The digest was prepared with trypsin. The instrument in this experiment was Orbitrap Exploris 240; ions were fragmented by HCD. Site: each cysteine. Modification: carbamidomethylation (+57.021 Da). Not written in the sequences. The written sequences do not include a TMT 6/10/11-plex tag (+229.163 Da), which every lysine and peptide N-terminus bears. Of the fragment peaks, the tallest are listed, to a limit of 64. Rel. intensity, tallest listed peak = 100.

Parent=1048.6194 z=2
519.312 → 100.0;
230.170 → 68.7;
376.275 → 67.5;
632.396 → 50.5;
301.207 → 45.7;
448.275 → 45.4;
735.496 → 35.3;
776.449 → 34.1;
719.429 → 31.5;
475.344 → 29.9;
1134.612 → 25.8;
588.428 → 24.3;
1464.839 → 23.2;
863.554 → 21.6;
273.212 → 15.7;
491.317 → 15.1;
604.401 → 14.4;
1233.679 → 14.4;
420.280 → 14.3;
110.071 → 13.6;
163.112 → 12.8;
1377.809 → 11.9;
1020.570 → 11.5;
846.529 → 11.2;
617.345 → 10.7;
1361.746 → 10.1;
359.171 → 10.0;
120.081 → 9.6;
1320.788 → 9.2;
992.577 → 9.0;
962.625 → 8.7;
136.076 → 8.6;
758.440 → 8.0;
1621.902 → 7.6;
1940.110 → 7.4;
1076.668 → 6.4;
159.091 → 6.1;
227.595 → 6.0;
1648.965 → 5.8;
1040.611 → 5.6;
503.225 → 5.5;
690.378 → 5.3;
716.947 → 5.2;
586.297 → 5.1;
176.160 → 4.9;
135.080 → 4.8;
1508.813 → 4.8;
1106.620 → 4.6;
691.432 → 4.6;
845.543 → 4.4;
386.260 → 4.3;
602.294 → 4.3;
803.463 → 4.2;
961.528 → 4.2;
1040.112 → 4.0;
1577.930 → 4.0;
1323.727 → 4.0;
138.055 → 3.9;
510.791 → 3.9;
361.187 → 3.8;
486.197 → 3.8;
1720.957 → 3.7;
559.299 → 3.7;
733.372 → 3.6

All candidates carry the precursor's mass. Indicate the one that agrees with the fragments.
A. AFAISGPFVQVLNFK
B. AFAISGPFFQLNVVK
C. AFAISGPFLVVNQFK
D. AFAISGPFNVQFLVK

Candidate D, AFAISGPFNVQFLVK. b and y ions with a match: 15 for A, 17 for B, 15 for C and 25 for D.

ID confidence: confident, 99%
Marked peaks:
* 120.081 = F immonium
* 230.170 = whole tag
* 273.212 = a1
* 301.207 = b1
* 359.171 = internal-PFN
* 361.187 = internal-FNV
* 376.275 = y1
* 420.280 = a2
* 448.275 = b2
* 475.344 = y2
* 491.317 = a3
* 519.312 = b3
* 586.297 = internal-PFNVQ
* 588.428 = y3
* 604.401 = a4
* 632.396 = b4
* 691.432 = a5
* 719.429 = b5
* 735.496 = y4
* 758.440 = b6-H2O
* 776.449 = b6
* 846.529 = y5-NH3
* 863.554 = y5
* 962.625 = y6
* 992.577 = a8
* 1020.570 = b8
* 1040.112 = parent-NH3 2+
* 1040.611 = parent-NH3 2+ M+1
* 1076.668 = y7
* 1106.620 = a9
* 1134.612 = b9
* 1233.679 = b10
* 1320.788 = y9
* 1361.746 = b11
* 1377.809 = y10
* 1464.839 = y11
* 1508.813 = b12
* 1577.930 = y12
* 1621.902 = b13
* 1648.965 = y13
* 1720.957 = b14